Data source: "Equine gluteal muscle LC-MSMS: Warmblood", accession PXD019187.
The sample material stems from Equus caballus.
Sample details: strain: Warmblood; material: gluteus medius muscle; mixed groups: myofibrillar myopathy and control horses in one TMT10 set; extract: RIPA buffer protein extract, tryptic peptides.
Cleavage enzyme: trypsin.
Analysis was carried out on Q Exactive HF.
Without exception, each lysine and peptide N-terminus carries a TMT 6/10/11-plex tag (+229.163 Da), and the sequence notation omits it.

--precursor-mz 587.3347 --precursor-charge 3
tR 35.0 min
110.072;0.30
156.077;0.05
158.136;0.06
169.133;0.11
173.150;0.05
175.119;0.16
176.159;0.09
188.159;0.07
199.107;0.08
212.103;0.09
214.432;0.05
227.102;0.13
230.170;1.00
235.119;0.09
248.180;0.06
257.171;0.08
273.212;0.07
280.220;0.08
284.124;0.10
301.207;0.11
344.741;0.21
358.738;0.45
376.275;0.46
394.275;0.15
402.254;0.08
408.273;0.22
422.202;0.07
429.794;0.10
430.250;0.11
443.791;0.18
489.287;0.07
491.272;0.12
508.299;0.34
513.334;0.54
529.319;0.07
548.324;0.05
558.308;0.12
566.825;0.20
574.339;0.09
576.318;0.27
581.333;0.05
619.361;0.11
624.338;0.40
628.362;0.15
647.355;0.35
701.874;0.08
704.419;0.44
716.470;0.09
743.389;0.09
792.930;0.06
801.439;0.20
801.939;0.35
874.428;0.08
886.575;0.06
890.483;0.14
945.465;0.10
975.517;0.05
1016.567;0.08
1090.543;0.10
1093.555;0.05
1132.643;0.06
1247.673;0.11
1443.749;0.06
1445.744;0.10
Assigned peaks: {"y1+ +K": 376.275, "y2+ +H": 513.334, "y2++": 257.171, "y3+ +D": 628.362, "y4+ +D": 743.389, "y5+ +M": 874.428, "y6+ +A": 945.465, "b2+ +KE": 716.470, "b2++": 358.738, "b3++ +V": 408.273, "b4+ +A": 886.575, "b4++": 443.791, "b6+ +MD": 1132.643, "b6++": 566.825, "b7+ +D": 1247.673, "b7++": 624.338, "b6-NH3++": 558.308, "prec-H2O+++": 581.333, "immonium H": 110.072, "whole tag": 230.170}
Peptide matches:
1) KEVAMDDHK [99%]
Formula: C68[13C]12H133N16[15N]3O22S
Theoretical neutral mass: 1758.9907 Da
Precursor mass error: -4.8 ppm
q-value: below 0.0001
From protein: Sodium/potassium-transporting ATPase subunit alpha (ATP1A2, A0A3Q2KVK7)
Order not fixed by the main ion series: K1-E2
Probable co-eluting peptide: ATSSAPEGEPVPHVR/3 at m/z 588.31, with y1+ 175.119, b2+ 402.254, b3+ 489.287, y4+ 508.299, b4+ 576.318, b5+ 647.355, y6+ 704.419, y8+ 890.483